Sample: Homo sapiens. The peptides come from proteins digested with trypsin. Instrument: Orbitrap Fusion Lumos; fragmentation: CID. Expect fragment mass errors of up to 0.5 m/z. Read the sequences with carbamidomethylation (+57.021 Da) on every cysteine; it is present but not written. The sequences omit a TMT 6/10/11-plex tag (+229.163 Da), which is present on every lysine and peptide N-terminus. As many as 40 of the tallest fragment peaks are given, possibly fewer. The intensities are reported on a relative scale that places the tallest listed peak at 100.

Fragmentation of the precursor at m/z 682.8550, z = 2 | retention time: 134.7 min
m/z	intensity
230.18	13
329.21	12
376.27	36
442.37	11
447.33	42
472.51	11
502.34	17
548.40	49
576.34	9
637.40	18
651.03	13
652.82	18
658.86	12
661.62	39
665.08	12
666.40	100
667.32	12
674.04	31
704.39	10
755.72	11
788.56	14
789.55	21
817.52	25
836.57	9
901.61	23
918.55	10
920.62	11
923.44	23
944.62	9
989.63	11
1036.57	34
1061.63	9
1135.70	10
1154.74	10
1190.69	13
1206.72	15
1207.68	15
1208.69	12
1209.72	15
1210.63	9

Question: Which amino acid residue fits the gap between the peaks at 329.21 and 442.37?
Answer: The spacing of 113.16 matches leucine or isoleucine (L/I), whose residue mass is 113.08.

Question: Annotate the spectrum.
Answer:
y6	923.44
y7 +I	1036.57
b1 +V	329.21
b2 +I	442.37
b4 +CW	788.56
b5 +L	901.61
b6 +C	1061.63
b7 +E	1190.69
precursor-H2O++	674.04

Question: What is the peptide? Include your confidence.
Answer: VICWLCER (99%)

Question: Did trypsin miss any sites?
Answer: Zero missed sites.

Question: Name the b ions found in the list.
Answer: b1, b2, b4, b5, b6 and b7.

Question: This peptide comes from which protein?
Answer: E3 ubiquitin-protein ligase TRIM34 (TRIM34, Q9BYJ4), residues 114 to 121; number of other genes with the same peptide: 2.